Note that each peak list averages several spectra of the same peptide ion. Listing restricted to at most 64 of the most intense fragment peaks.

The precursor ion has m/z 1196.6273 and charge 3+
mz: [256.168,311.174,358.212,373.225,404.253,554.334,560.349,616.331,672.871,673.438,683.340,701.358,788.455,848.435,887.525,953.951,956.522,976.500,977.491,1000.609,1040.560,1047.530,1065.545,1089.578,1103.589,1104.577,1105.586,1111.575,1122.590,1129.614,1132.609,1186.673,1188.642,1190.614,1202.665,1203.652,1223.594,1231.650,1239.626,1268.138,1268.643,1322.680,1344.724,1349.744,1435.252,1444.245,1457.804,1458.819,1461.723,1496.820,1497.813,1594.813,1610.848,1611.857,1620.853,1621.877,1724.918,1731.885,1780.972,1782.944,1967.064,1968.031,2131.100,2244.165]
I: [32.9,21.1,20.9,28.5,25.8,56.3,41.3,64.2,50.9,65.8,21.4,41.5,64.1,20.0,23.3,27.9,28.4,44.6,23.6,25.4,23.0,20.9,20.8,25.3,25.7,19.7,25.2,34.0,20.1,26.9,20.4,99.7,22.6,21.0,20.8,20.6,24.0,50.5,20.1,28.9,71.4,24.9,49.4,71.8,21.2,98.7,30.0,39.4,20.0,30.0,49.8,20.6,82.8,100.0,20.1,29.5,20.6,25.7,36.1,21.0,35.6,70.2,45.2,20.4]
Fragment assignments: 404.253 is y(3); 560.349 is y(5); 673.438 is y(6); 788.455 is y(7); 887.525 is y(8); 1000.609 is y(9); 1186.673 is y(11); 1349.744 is y(12); 1496.820 is y(13); 1611.857 is y(14); 1724.918 is y(15); 1968.031 is y(18); 2131.100 is y(19); 2244.165 is y(20); 1122.590 is y(20)++; 256.168 is b(3); 956.522 is b(9); 1103.589 is b(10); 1231.650 is b(11); 616.331 is b(11)++; 1344.724 is b(12); 672.871 is b(12)++; 1457.804 is b(13); 1620.853 is b(14); 1594.813 is y(14)-NH3; 1111.575 is b(20)-NH3++; 1203.652 is a(11); 1190.614 is parent-H2O+++; 373.225 is internal PFK; 701.358 is internal PFKQAE; 1104.577 is b(10) isotope; 1105.586 is b(10) 2nd isotope; 1458.819 is b(13) isotope; 1497.813 is y(13) isotope; 1621.877 is b(14) isotope
Proposed peptides: {"IAAPFKQAEFQILYGEGIN(deam)FYGELVDLGVKEK": "99%"}
Mods: deamidation on N19
Matched intensity: 60%
Cleavages seen: 18 of 31
Taxon: Escherichia coli
Stretches of unproven order: I1-A3, P4-E9, G15-G17, G22-E23, G28-V29, K30-K32

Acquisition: The sample is from Escherichia coli. MS2 fragmentation method: HCD.